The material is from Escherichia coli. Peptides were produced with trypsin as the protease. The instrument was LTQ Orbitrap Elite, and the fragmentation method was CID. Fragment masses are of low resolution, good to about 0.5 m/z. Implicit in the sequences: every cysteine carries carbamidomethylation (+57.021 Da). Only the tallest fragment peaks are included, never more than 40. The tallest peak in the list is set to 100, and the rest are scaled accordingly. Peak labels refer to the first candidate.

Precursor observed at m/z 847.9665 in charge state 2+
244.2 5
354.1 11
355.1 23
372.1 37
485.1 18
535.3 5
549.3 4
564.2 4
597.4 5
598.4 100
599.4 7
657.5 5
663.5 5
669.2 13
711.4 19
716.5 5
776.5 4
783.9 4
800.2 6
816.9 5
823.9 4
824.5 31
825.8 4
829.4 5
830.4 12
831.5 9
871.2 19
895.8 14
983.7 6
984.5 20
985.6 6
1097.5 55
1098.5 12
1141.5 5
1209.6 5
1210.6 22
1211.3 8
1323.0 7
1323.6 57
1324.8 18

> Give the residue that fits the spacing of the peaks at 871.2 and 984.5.
The gap equals 113.3 and corresponds to leucine or isoleucine (L/I), which has a residue mass of 113.1.

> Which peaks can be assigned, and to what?
y2 244.2 | y3-H2O 354.1 | y3-NH3 355.1 | y3 372.1 | y4 485.1 | y5 598.4 | y5 13C 599.4 | b6 669.2 | y6 711.4 | b7 800.2 | y7 824.5 | b8 871.2 | y8 895.8 | b9 984.5 | b9 13C 985.6 | b10 1097.5 | b10 13C 1098.5 | y10 1141.5 | b11 1210.6 | b12 1323.6

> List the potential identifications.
{"[-17.0265]-QQLSNDMALILLQPK": "very strong"}

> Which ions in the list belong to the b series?
b6, b7, b8, b9, b10, b11 and b12.

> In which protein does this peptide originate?
Protein YhjJ (yhjJ, P37648), residues 439 to 453.